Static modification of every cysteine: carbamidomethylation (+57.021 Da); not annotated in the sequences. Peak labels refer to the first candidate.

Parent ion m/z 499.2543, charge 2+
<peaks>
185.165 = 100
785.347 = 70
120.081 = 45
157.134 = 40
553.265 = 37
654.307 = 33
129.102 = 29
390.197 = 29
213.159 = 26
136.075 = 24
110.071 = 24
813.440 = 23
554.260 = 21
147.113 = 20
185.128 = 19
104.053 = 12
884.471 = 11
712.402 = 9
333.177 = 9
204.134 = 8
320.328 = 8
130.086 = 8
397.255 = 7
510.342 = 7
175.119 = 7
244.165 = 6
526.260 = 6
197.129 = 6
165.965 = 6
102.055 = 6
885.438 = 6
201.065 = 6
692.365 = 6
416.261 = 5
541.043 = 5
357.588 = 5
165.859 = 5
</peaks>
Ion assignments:
  147.113 y1 +K
  333.177 y3 +GE
  390.197 y4 +G
  553.265 y5 +Y
  654.307 y6 +T
  785.347 y7 +M
  213.159 b2 +IV
  129.102 y1-H2O
  130.086 y1-NH3
  185.165 a2
  102.055 imm E
  104.053 imm M
  136.075 imm Y
Shortlist:
* IVMTYGGEK | 0.99
Chemical formula: C44H72N10O14S; Theoretical neutral mass: 996.4950 Da; Precursor error: -1.0 ppm; Intensity explained: 58%; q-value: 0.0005

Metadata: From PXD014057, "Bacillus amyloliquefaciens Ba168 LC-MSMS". Biological source: Bacillus amyloliquefaciens. The enzyme used for digestion was trypsin. Mass spectrometer used: Q Exactive.